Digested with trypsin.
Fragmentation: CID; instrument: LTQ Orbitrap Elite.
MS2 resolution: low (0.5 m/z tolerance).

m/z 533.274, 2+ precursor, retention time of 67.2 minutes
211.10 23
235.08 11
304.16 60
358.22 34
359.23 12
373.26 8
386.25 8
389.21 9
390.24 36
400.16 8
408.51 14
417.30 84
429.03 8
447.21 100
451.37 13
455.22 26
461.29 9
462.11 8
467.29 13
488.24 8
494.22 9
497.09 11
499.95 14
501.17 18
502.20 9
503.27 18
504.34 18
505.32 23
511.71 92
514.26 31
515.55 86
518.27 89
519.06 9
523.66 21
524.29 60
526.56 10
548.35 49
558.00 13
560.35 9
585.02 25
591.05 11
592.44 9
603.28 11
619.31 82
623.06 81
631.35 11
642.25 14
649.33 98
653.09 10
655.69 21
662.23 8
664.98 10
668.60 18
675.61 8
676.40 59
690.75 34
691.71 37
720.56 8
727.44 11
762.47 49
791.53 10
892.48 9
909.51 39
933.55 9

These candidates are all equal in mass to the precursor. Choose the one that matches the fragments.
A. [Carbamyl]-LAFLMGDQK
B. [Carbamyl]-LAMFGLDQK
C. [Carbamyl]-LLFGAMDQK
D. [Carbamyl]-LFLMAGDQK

D fits best. b and y ions with a match: 9 for A, 8 for B, 8 for C and 13 for D.

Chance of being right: 90%
Interpreted peaks: 390.24 (y3), 447.21 (y4), 518.27 (y5), 649.33 (y6), 762.47 (y7), 909.51 (y8), 304.16 (b2), 417.30 (b3), 548.35 (b4), 619.31 (b5), 676.40 (b6), 791.53 (b7), 373.26 (y3-NH3), 631.35 (y6-H2O), 892.48 (y8-NH3), 389.21 (a3), 524.29 (precursor-H2O 2+)